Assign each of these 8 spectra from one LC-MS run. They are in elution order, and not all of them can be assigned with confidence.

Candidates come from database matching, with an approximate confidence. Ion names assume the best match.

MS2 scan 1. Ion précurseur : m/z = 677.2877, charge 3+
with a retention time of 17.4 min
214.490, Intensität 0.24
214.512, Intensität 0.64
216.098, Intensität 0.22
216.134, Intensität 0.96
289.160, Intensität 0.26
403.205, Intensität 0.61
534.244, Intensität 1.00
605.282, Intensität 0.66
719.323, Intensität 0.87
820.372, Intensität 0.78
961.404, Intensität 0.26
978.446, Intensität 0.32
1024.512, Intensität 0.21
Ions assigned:
289.160,y3
403.205,y4
534.244,y5
605.282,y6
719.323,y7
820.372,y8
978.446,y10
216.134,b2
216.098,internal TN
Interpretation: SKQTNM(ox)C(cam)DAGTTNAMNGGR (0.90)
Modifications: oxidation on M6 and carbamidomethylation on C7 | Calculated mass: 2028.8412 Da | Order not shown by the fragments: S1-K2, Q3-A9, G10-T11, G17-R19

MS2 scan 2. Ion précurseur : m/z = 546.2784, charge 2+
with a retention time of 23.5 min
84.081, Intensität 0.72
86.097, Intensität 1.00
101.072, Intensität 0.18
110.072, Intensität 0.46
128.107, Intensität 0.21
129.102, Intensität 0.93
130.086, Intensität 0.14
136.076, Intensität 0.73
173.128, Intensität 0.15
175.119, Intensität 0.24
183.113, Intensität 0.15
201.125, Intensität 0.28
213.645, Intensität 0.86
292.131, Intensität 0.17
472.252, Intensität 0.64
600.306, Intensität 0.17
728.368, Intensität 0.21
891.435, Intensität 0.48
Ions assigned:
175.119,y1
472.252,y4
600.306,y5
728.368,y6
891.435,y7
201.125,b2
183.113,b2-18
173.128,a2
101.072,immonium Q
136.076,immonium Y
Interpretation: VTYQQPAER (0.98)
Modifications: none | Calculated mass: 1090.5407 Da | Order not shown by the fragments: V1-T2, P6-E8

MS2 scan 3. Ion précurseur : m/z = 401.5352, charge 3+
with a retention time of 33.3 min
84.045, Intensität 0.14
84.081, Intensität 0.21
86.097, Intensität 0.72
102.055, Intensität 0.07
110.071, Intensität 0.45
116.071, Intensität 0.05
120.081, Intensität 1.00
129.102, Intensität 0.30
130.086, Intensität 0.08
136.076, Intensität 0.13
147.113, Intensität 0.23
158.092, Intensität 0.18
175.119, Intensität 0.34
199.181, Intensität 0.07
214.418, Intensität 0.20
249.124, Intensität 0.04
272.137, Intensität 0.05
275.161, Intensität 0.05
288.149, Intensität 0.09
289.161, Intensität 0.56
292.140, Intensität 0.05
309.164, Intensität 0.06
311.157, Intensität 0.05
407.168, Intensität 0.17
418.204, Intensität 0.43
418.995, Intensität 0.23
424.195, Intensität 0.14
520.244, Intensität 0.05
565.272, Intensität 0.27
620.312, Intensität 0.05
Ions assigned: no ion series assigned
Interpretation: not identified

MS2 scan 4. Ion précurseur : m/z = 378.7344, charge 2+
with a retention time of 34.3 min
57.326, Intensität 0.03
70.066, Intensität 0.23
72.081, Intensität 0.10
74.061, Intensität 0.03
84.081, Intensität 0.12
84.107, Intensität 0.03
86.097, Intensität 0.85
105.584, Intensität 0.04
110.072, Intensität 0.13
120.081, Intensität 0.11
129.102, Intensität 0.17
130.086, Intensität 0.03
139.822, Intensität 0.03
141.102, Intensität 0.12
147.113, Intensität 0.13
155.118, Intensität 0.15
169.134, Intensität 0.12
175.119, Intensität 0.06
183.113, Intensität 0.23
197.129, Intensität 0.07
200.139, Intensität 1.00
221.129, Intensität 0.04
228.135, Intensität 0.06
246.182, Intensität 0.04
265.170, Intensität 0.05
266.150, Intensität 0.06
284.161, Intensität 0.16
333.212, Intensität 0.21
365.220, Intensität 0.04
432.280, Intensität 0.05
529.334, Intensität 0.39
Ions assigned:
147.113,y1
246.182,y2
333.212,y3
432.280,y4
529.334,y5
265.170,y5(2+)
228.135,b2
129.102,y1-18
130.086,y1-17
200.139,a2
169.134,internal PV-28
197.129,internal PV
266.150,internal PVS-18
284.161,internal PVS
70.066,immonium P
72.081,immonium V
84.081,immonium K-17
86.097,immonium L/I
Interpretation: NIPVSVK (0.90)
Modifications: none | Calculated mass: 755.4541 Da | Order not shown by the fragments: N1-I2

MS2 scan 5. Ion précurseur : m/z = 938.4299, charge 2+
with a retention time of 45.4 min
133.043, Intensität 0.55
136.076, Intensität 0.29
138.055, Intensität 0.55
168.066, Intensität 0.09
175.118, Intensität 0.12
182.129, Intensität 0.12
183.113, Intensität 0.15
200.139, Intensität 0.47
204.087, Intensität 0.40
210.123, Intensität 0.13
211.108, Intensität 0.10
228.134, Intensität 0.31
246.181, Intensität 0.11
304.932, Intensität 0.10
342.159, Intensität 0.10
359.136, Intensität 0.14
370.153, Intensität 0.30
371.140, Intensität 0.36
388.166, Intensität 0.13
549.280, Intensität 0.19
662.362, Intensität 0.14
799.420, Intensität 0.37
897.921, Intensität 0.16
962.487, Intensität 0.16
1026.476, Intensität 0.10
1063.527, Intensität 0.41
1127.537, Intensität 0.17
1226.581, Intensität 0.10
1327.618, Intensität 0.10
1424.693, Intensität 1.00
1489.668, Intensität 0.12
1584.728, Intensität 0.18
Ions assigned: no ion series assigned
Interpretation: no confident match

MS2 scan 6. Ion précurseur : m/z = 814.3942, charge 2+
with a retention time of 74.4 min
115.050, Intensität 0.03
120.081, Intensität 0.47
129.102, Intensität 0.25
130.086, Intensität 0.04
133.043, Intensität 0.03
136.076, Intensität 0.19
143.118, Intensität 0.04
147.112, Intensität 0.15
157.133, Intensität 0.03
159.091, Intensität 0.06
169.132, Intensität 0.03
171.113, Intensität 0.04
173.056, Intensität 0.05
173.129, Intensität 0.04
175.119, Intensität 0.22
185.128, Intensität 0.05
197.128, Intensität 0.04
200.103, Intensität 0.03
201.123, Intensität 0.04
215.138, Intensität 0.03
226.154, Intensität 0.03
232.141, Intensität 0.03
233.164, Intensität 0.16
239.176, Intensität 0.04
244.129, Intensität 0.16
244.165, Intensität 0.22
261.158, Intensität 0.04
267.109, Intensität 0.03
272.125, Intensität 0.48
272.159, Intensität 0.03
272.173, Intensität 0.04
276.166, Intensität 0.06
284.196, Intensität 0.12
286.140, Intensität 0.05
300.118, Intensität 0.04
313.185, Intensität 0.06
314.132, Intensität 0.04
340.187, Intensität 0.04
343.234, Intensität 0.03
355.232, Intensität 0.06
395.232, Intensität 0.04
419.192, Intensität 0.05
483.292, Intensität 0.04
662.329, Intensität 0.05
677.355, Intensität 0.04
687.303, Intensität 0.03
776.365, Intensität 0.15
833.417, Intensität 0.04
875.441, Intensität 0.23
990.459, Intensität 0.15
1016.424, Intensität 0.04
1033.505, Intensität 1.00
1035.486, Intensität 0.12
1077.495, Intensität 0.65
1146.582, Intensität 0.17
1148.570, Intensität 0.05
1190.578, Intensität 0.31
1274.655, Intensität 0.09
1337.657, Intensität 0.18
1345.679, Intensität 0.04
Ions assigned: no ion series assigned
Interpretation: unidentified

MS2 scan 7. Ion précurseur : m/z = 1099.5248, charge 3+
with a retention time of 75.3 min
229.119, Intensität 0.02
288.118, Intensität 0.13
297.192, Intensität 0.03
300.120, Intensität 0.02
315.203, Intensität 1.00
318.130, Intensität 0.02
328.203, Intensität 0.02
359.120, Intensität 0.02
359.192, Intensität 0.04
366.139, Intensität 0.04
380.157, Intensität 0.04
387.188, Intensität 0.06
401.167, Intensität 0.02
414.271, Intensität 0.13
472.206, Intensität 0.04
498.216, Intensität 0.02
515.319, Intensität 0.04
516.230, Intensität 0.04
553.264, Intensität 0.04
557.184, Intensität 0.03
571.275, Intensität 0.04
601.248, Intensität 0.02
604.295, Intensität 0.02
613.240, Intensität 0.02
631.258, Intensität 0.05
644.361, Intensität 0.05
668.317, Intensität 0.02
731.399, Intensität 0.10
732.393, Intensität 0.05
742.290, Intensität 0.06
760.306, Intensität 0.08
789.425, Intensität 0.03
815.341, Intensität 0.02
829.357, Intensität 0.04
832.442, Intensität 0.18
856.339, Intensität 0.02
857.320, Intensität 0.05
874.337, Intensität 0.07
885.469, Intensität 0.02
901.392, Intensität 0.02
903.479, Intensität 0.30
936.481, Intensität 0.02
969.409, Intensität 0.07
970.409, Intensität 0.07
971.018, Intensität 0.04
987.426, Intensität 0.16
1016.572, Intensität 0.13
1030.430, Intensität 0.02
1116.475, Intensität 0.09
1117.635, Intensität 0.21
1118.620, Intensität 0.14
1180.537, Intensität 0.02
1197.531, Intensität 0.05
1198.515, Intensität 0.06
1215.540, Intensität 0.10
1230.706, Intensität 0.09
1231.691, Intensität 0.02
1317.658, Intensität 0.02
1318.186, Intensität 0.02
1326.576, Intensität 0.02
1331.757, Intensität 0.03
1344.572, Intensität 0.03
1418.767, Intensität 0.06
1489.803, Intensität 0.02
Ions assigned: no ion series assigned
Interpretation: unknown

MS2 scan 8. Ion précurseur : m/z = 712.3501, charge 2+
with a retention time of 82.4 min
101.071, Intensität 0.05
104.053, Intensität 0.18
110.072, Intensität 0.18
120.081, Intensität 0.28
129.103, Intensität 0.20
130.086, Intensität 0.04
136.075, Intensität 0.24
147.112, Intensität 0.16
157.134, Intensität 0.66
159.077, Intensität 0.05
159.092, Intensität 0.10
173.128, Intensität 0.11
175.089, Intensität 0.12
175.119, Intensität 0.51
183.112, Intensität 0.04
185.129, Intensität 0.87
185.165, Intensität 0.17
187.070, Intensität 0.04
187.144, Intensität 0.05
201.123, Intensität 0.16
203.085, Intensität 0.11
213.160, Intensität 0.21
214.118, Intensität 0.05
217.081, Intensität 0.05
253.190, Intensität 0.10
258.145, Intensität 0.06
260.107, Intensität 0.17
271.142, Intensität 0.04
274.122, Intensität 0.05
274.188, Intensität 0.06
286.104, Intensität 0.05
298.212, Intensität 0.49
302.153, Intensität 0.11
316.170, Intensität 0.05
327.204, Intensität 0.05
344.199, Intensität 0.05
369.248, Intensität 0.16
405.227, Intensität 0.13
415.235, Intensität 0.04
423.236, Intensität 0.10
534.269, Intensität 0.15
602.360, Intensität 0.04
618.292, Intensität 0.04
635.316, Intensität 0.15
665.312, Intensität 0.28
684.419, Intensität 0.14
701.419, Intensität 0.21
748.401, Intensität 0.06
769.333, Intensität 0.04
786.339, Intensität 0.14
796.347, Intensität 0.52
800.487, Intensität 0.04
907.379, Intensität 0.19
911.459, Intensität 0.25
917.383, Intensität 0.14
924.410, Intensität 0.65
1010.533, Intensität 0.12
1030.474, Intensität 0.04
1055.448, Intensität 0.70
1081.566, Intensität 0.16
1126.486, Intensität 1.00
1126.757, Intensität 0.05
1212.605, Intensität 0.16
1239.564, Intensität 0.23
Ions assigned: no ion series assigned
Interpretation: unidentified

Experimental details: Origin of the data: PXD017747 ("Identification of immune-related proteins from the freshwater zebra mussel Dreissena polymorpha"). The sample material stems from Dreissena polymorpha. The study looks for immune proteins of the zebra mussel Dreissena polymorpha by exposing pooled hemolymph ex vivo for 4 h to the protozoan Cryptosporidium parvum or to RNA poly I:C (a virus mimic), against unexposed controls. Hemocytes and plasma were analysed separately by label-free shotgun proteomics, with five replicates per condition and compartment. The proteins were cleaved with trypsin. The measurements were made on Q Exactive HF.